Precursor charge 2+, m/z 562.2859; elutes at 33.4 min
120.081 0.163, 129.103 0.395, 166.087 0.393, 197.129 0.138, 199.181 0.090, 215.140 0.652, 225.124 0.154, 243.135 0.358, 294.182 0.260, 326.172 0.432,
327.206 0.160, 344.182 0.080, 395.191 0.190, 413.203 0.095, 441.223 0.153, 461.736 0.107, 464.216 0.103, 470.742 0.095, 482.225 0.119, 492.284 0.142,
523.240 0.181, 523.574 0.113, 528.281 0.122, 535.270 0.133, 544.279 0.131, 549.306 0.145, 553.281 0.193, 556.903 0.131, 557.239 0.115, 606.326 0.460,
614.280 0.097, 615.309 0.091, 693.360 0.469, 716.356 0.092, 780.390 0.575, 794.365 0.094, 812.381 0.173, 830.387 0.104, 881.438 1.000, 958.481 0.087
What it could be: {"ELTSSGGPTKF": "confident"}
PTMs: none; Monoisotopic mass: 1122.5557 Da; Precursor mass error: +1.4 ppm; Source protein: Nucleoporin SEH1 (SEH1L, Q96EE3); Precursor neutral mass: 1122.557 Da; Order not fixed by the main ion series: E1-L2, P8-T9
Assignments:
120.081 0.163 "Imm-F", 129.103 0.395 "?", 166.087 0.393 "y1+", 197.129 0.138 "?", 199.181 0.090 "?", 215.140 0.652 "a2+", 225.124 0.154 "b2-H2O+", 243.135 0.358 "b2+", 294.182 0.260 "y2+", 326.172 0.432 "b3-H2O+",
327.206 0.160 "int. PTK", 344.182 0.080 "b3+", 395.191 0.190 "?", 413.203 0.095 "b4-H2O+", 441.223 0.153 "y9++", 461.736 0.107 "?", 464.216 0.103 "?", 470.742 0.095 "b10-H2O++", 482.225 0.119 "?", 492.284 0.142 "y4+",
523.240 0.181 "?", 523.574 0.113 "?", 528.281 0.122 "?", 535.270 0.133 "?", 544.279 0.131 "?", 549.306 0.145 "y5+", 553.281 0.193 "prec-H2O++", 556.903 0.131 "?", 557.239 0.115 "?", 606.326 0.460 "y6+",
614.280 0.097 "b7-H2O+", 615.309 0.091 "?", 693.360 0.469 "y7+", 716.356 0.092 "?", 780.390 0.575 "y8+", 794.365 0.094 "?", 812.381 0.173 "b9-H2O+", 830.387 0.104 "b9+", 881.438 1.000 "y9+", 958.481 0.087 "b10+"

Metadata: organism=Homo sapiens. How were the ions fragmented? By HCD.